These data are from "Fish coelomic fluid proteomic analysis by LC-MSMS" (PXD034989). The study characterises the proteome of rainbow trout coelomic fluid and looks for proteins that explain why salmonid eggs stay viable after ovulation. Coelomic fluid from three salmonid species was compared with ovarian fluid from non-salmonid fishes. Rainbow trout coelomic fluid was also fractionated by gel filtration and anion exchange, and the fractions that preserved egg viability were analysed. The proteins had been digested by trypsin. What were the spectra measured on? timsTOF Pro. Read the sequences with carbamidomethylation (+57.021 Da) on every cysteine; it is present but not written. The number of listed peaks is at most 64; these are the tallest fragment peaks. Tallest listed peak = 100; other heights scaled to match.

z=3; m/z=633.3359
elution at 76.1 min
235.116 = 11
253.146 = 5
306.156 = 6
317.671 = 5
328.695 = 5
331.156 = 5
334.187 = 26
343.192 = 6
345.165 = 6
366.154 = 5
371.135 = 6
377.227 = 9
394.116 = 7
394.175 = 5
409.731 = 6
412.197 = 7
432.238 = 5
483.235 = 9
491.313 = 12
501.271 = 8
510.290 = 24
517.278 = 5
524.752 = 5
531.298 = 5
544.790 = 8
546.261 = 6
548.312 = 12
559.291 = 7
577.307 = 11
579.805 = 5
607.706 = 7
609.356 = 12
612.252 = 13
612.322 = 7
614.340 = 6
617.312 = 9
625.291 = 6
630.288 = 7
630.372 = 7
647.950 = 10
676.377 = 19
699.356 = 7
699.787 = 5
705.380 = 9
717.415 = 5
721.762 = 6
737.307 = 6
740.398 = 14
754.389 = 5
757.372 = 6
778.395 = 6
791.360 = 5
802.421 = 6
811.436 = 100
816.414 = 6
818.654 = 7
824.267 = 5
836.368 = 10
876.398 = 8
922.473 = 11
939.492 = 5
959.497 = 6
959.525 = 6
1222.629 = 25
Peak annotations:
811.436: y7
334.187: internal PHV
1222.629: y10
510.290: y4
676.377: b7
740.398: y6
609.356: y5
235.116: internal PH
577.307: b6
922.473: y8-NH3
483.235: internal PWQA
412.197: internal PWQ
559.291: b6-H2O
306.156: internal APH
778.395: y13++
959.497: b9
343.192: b4
579.805: b11++
394.175: internal MVY
939.492: y8
Best hit: GTLAPHVPWQAMVYLSK
Certainty: very strong
Alternatives: -
Mods: none
Monoisotopic mass: 1896.9920 Da
Mass error: -3.2 ppm
Explained intensity: 51%
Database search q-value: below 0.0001
Measured neutral mass: 1896.986 Da